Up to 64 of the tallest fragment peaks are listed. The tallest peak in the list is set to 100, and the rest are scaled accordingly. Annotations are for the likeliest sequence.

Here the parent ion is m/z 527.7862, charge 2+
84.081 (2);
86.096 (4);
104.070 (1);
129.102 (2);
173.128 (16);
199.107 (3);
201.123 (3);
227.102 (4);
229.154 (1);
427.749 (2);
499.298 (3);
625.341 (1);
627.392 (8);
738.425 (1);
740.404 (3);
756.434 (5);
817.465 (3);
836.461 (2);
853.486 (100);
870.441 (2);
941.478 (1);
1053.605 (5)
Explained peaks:
L/I immonium 86.096
y8 870.441
y9 941.478
Proposed sequence: IASEASRLAH, weak; LADGQAGRGLP, very weak; ISGGSGPRPLN, very weak
The fragments do not clearly separate these candidates.

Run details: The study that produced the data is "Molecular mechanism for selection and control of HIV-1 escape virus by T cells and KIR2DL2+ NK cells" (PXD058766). Species in the dataset: Homo sapiens and Human immunodeficiency virus 1. Experimental condition: strain: CD4.221-C*12:02; material: B lymphoblastoid cells; treatment: HIV-1 NL4-3 infection; genotype: virus wild type; time: 3 days post infection; extract: HLA class I peptides (W6/32 immunoprecipitation); fraction: even fraction pool. The peptides under study were measured in the absence of a protease digestion step. Measurements were performed with Q Exactive HF as the instrument.